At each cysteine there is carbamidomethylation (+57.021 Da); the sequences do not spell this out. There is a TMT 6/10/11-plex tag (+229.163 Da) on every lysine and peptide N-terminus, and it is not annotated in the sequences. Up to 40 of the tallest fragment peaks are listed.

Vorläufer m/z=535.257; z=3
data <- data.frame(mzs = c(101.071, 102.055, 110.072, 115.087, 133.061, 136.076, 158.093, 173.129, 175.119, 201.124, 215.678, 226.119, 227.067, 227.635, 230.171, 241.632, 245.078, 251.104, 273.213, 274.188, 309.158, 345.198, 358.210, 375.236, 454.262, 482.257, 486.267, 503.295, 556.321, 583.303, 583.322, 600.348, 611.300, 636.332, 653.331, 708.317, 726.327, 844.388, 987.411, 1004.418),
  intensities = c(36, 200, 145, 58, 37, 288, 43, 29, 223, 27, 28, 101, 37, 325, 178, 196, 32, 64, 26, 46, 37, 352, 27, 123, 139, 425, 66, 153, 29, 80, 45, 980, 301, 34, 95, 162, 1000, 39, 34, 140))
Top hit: DHEDYDPQTVR (confidence 99%)
Modified residues: only the fixed ones | Monoisotopic mass: 1602.7477 Da | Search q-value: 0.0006 | Neutral mass: 1602.749 Da | Order taken from the database: Y5-D6
Fragment annotation: y1 175.119 | y2 274.188 | y3 375.236 | y4 503.295 | y5 600.348 | b1 345.198 | b2 482.257 | b2²⁺ 241.632 | b3 611.300 | b4 726.327 | b6 1004.418 | y1-NH3 158.093 | y3-NH3 358.210 | y4-NH3 486.267 | y5-NH3 583.322 | b4-H2O 708.317 | a2 454.262 | a3 583.303 | int(TV-CO) 173.129 | int(TV) 201.124 | int(PQ) 226.119 | int(ED-H2O) 227.067 | int(ED) 245.078 | immonium Q 101.071 | immonium E 102.055 | immonium H 110.072 | immonium Y 136.076 | cleaved tag 230.171

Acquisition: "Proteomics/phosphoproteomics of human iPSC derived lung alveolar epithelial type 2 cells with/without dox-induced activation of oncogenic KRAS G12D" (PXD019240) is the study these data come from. The biological source of the sample is Homo sapiens. Conditions of this sample: strain: iPSC line with NKX2-1 GFP and SFTPC tdTomato reporters; material: iPSC-derived alveolar epithelial type 2 cells; genotype: doxycycline-inducible KRAS G12D in AAVS1; extract: whole proteome; tmt mix: doxycycline vs vehicle. The enzyme used for digestion was trypsin. MS/MS acquired on Q Exactive HF-X. Multiply charged fragments may be listed at their singly charged m/z, since the data were charge-deconvoluted.